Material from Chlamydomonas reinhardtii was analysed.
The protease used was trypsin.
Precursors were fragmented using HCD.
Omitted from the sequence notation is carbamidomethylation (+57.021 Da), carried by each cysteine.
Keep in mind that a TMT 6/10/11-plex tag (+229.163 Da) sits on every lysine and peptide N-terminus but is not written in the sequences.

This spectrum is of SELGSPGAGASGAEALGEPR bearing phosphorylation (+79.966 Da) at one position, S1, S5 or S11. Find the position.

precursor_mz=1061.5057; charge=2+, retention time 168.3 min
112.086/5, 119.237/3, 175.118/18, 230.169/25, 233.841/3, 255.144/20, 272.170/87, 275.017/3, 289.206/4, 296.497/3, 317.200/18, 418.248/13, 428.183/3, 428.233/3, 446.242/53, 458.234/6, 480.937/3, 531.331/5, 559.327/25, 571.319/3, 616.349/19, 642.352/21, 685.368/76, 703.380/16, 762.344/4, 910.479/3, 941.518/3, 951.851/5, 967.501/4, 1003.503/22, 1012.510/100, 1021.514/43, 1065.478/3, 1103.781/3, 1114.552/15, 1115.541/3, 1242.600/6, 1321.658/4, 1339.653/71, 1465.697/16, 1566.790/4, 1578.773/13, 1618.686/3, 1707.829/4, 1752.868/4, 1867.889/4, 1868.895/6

The location is S5: SELGS[Phospho]PGAGASGAEALGEPR. Ion evidence (b2 at 446.242, b3 at 559.327 and b4 at 616.349) fits S5, not S1. Modification at S5 explains y12 at 1114.552, y14 at 1242.600 and y15 at 1339.653; modification at S11 does not.

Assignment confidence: very strong, 99%
Interpreted peaks:
| m/z | ion |
|---|---|
| 1012.510 | prec-H3PO4++ |
| 272.170 | y2 |
| 685.368 | b5-H3PO4 |
| 1339.653 | y15 |
| 446.242 | b2 |
| 230.169 | tag ion |
| 559.327 | b3 |
| 642.352 | y6 |
| 255.144 | y2-NH3 |
| 616.349 | b4 |
| 175.118 | y1 |
| 317.200 | b1 |
| 1465.697 | y17-H3PO4 |
| 1114.552 | y12 |
| 418.248 | a2 |
| 1578.773 | y18-H3PO4 |
| 458.234 | y4 |
| 1242.600 | y14 |
| 531.331 | a3 |
| 112.086 | Imm-R-NH3 |
| 1707.829 | y19-H3PO4 |
| 967.501 | b9-H3PO4 |
| 1752.868 | b18-H3PO4 |
| 1566.790 | b16-H3PO4 |
| 289.206 | a1 |
| 428.233 | b2-H2O |
| 910.479 | b8-H3PO4 |
| 1065.478 | b9 |
| 571.319 | y5 |